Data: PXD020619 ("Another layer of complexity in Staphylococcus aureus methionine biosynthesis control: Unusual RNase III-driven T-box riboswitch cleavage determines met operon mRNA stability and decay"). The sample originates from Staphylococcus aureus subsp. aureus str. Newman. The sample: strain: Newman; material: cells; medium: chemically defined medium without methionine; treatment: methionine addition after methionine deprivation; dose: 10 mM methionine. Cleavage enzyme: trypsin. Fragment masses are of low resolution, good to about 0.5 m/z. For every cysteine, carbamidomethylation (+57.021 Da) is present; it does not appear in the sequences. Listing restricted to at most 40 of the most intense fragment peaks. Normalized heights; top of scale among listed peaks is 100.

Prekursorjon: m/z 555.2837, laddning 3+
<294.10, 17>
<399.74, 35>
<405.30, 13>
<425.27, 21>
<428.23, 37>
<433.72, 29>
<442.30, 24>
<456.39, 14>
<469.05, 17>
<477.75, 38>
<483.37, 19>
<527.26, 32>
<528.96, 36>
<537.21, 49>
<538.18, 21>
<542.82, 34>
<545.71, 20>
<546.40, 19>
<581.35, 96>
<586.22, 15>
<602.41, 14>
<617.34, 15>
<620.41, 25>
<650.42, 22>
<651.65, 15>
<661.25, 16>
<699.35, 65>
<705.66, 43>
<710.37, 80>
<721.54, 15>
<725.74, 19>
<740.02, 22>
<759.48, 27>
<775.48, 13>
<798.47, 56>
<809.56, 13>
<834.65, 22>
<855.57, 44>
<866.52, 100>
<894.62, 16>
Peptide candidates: {"NADLGDIVGVEGVMFK": "99%"}
PTMs: none
Formula: C73H118N18O24S
Monoisotopic mass: 1662.8287 Da
Precursor error: +0.3 ppm
Bonds covered: 11 of 15
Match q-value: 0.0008
Identified fragments:
ion	m/z
y2	294.10
b8++	399.74
y7++	405.30
y3	425.27
b9++	428.23
y8++	433.72
b10++	477.75
y9++	483.37
y5	581.35
b6	586.22
b13++	620.41
b7	699.35
y6	710.37
y14++	740.02
b15++	759.48
y15++	775.48
b8	798.47
y7	809.56
b9	855.57
y8	866.52